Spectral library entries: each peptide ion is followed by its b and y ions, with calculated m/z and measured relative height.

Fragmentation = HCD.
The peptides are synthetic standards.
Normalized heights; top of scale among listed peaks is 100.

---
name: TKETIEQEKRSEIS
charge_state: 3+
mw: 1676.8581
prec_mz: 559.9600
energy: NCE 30
mz: [106.050,219.134,230.150,359.193,360.206,460.240,480.238,488.757,544.285,553.278,573.324,591.310,609.820,660.344,702.367,719.405,724.865,730.373,786.915,788.912,848.447,976.506,1105.548]
rel_int: [9,1,14,7,4,1,1,4,1,4,1,4,8,29,7,4,100,11,5,7,4,3,3]
ion: ["y1","y2","b2","b3","y6++","b4","b8++","y8++","b9++","y9++","b5","y5","y10++","y11++","b6","y6","y12++","b12++","b13++","y13++","y7","y8","y9"]

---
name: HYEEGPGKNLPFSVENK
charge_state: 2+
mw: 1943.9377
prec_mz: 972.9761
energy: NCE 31
mz: [261.156,301.130,390.198,430.172,559.215,576.299,616.236,820.420,842.902,898.405,899.923,904.447,1047.547,1125.532,1329.716,1386.738,1644.823]
rel_int: [46,100,29,29,29,21,29,83,21,21,12,25,21,46,21,33,12]
ion: ["y2","b2","y3","b3","b4","y5","b5","y7","b15++","b8","b16++","y16++","y9","b10","y12","y13","y15"]

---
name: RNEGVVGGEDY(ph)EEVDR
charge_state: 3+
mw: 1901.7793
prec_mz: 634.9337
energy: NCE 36
mz: [175.119,271.151,290.146,389.214,400.194,457.215,503.182,518.257,556.284,647.299,655.352,712.374,769.395,890.329,898.438,1005.356,1013.465,1191.420,1248.442]
rel_int: [43,3,33,26,9,33,2,34,100,33,46,23,21,27,10,40,13,7,20]
ion: ["y1","b2","y2","y3","b3","b4","y7++","y4","b5","y5","b6","b7","b8","y6","b9","y7","b10","y9","y10"]

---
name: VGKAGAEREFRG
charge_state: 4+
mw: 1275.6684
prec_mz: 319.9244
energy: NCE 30
mz: [332.680,374.200,379.209,393.207,397.201,432.720,461.230,496.749,508.251]
rel_int: [5,1,7,1,2,3,22,100,3]
ion: ["y5++","y10+++","y3","y11+++","y6++","y7++","y8++","y9++","y4"]

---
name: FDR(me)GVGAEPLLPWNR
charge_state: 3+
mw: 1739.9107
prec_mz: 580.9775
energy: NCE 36
mz: [175.119,286.651,289.162,343.193,423.709,433.219,448.261,472.235,475.241,490.241,572.294,589.309,646.331,685.378,717.368,798.462,846.410,895.515,943.463,1056.547,1169.631]
rel_int: [8,16,3,2,2,2,2,11,11,1,100,5,6,28,21,10,43,18,1,13,2]
ion: ["y1","y4++","y2","y5++","b8++","b3","y7++","b9++","y3","b4","y4","b5","b6","y5","b7","y6","b8","y7","b9","b10","b11"]

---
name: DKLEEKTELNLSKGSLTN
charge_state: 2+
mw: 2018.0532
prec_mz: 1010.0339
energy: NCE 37
mz: [133.061,234.108,244.129,357.213,486.256,615.298,619.341,706.373,743.393,819.457,836.941,844.441,973.484,1200.611]
rel_int: [39,54,100,59,43,41,48,41,26,13,15,26,22,17]
ion: ["y1","y2","b2","b3","b4","b5","y6","y7","b6","y8","b15++","b7","b8","b10"]

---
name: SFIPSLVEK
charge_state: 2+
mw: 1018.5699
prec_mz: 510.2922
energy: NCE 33
mz: [147.113,235.108,276.155,336.700,348.192,375.224,393.242,488.308,575.340,672.393,785.477]
rel_int: [3,50,5,11,2,9,1,5,7,100,18]
ion: ["y1","b2","y2","y6++","b3","y3","y7++","y4","y5","y6","y7"]

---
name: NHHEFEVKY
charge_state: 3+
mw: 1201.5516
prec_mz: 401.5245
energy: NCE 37
mz: [182.081,195.088,252.109,259.609,310.176,333.143,389.168,397.664,409.245,518.211,538.287,665.279,794.322]
rel_int: [80,11,100,17,75,7,71,9,14,47,5,18,17]
ion: ["y1","b3++","b2","b4++","y2","b5++","b3","b6++","y3","b4","y4","b5","b6"]

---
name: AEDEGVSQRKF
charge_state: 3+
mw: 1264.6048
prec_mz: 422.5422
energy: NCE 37
mz: [166.086,201.087,294.181,316.114,333.190,382.724,411.235,450.282,475.756,533.270,578.341,665.373,764.441,821.463,950.505]
rel_int: [7,20,7,3,17,5,12,11,4,3,16,100,11,40,5]
ion: ["y1","b2","y2","b3","y5++","y6++","y7++","y3","y8++","y9++","y4","y5","y6","y7","y8"]

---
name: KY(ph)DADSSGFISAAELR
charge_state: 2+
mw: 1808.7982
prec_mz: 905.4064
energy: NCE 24
mz: [175.119,288.203,372.132,417.246,487.159,488.283,558.196,559.320,646.352,673.223,759.436,760.255,841.359,963.526,1050.558,1051.377,1137.590,1164.461,1252.617,1322.530,1323.654,1438.681,1522.610]
rel_int: [29,54,13,20,32,24,28,29,92,100,38,13,9,36,39,28,91,68,39,8,36,27,33]
ion: ["y1","y2","b2","y3","b3","y4","b4","y5","y6","b5","y7","b6","y15++","y9","y10","b9","y11","b10","y12","b12","y13","y14","b14"]